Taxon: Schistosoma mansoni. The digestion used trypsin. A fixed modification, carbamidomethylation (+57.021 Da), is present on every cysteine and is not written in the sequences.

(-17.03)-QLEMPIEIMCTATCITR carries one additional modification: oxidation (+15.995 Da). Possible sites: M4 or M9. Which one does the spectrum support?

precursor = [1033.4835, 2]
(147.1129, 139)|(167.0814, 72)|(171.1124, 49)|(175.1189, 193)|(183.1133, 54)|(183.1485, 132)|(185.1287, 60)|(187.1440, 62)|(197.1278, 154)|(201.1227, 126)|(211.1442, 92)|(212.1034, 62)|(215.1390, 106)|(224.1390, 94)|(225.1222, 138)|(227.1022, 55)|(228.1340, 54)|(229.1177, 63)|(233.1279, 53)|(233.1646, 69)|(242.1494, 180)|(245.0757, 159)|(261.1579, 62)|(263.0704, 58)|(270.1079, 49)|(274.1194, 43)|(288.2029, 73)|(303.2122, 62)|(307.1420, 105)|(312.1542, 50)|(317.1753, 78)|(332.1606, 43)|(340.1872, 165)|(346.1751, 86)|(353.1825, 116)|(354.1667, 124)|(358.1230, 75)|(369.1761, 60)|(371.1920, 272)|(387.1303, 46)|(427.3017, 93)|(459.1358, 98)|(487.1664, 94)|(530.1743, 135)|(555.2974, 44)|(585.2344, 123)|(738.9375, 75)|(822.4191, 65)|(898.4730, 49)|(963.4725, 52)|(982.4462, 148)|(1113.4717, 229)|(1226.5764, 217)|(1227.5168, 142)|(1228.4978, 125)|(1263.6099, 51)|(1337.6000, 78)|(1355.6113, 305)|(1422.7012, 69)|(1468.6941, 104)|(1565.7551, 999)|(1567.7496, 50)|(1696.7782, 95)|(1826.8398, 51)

Fits M4, not M9: y9 at 1113.4717, y11 at 1355.6113 and y13 at 1565.7551. The peptide is (-17.03)-QLEM(+15.99)PIEIMCTATCITR, with the modification on M4.

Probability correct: 0.90
Fragment annotation:
y1: 175.1189
y7: 822.4191
y8: 982.4462
y9: 1113.4717
y10: 1226.5764
y11: 1355.6113
y12: 1468.6941
y13: 1565.7551
b2: 225.1222
b3: 354.1667
y11-H2O: 1337.6000
b10-NH3: 1227.5168
a2: 197.1278
int PI-CO: 183.1485
int IT-CO: 187.1440
int PI: 211.1442
int IT: 215.1390
int PIE: 340.1872